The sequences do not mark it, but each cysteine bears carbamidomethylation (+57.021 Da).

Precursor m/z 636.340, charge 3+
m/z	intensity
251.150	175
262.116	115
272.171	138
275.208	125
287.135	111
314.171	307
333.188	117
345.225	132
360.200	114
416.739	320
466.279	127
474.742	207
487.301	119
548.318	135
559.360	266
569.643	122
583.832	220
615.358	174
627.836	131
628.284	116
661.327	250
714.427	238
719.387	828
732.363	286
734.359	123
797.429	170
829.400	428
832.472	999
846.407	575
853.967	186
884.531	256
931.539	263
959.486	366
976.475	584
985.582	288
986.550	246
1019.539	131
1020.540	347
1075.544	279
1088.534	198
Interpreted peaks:
275.21 y2
314.17 b3
360.20 y6++
416.74 y7++
466.28 y8++
559.36 y5
569.64 y15+++
719.39 y6
797.43 y14++
829.40 b8
832.47 y7
853.97 y15++
931.54 y8
976.48 b9
1075.54 b10
First choice: AELKDQSGFVLCGNIKK, probability 0.99
Molecular formula: C83H139N23O26S | Calculated monoisotopic mass: 1905.9982 Da | Share of listed intensity explained: 50% | Bonds covered: 8 of 16 | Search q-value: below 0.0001 | Protein's organism: Myxococcus xanthus | Neutral mass: 1905.998 Da
Apparently also in the isolation window: SAQTGLVQGVGVR (2+, m/z 636.36): b3 287.14, y5 487.30, y6 615.36, y7 714.43, y9 884.53, y10 985.58

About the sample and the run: This one is from Myxococcus xanthus DK 1622. Sample details: strain: DK1622 background; material: cells. Proteolytic enzyme: trypsin. Instrument: Orbitrap Exploris 480, HCD.